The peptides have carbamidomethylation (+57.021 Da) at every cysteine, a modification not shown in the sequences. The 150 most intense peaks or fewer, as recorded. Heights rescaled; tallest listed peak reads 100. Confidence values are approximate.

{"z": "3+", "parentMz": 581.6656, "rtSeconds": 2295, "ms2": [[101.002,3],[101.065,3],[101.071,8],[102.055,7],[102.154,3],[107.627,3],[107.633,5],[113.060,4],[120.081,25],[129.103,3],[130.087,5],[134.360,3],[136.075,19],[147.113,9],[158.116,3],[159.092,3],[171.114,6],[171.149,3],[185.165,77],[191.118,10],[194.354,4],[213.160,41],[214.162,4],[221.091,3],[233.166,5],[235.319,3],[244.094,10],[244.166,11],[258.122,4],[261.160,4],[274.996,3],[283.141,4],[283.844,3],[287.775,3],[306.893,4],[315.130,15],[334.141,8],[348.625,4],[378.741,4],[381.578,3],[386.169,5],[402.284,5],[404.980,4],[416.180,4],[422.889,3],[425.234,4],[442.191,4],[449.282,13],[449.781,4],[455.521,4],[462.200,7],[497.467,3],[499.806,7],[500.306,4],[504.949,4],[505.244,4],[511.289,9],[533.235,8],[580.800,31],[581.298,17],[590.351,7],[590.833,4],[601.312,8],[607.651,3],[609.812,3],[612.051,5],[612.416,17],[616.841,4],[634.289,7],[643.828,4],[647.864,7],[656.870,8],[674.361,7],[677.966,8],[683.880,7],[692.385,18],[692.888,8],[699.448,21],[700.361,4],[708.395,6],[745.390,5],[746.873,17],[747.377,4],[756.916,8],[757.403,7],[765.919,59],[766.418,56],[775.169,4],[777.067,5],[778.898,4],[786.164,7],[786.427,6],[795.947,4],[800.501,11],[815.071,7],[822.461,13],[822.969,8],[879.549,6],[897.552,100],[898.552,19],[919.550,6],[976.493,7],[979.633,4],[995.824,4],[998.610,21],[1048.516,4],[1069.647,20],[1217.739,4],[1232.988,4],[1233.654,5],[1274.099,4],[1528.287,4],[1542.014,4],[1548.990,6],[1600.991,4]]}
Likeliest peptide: VLFADQATPTSPIRVK, 99%
Modifications: none | Calculated mass: 1741.9727 Da | Precursor mass error: +1.3 ppm | Bond coverage: 12 of 15 | Protein match: Filamin-A (FLNA, P21333) | Position in protein: 850-865 | Species: Homo sapiens | Order not fixed by the main ion series: D5-Q6, P12-I13, R14-V15
Assigned peaks: 101.071 immonium Q, 120.081 immonium F, 129.103 y1-H2O, 130.087 y1-NH3, 147.113 y1, 185.165 a2, 213.160 b2, 214.162 b2 iso1, 233.166 internal-LF-CO, 244.094 internal-DQ, 261.160 internal-LF, 315.130 internal-ADQ, 334.141 internal-FAD, 386.169 internal-ADQA, 402.284 y3, 416.180 internal-DQAT, 449.282 y8++, 449.781 y8++ iso1, 462.200 internal-FADQ, 499.806 y9++, 500.306 y9++ iso1, 590.351 y11-H2O++, 590.833 y11-NH3++, 612.416 y5, 647.864 y12-H2O++, 656.870 y12++, 674.361 b6, 683.880 y13-NH3++, 692.385 y13++, 692.888 y13++ iso1, 699.448 y6, 745.390 b7, 756.916 y14-H2O++, 757.403 y14-NH3++, 765.919 y14++, 766.418 y14++ iso1, 800.501 y7, 822.461 y15++, 822.969 y15++ iso1, 879.549 y8-H2O, 897.552 y8, 898.552 y8 iso1, 998.610 y9, 1069.647 y10

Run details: In terms of species, the sample is from Homo sapiens. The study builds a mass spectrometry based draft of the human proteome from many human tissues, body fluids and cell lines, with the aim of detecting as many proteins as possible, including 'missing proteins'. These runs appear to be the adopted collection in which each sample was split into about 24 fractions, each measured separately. For these spectra the fragmentation method was HCD.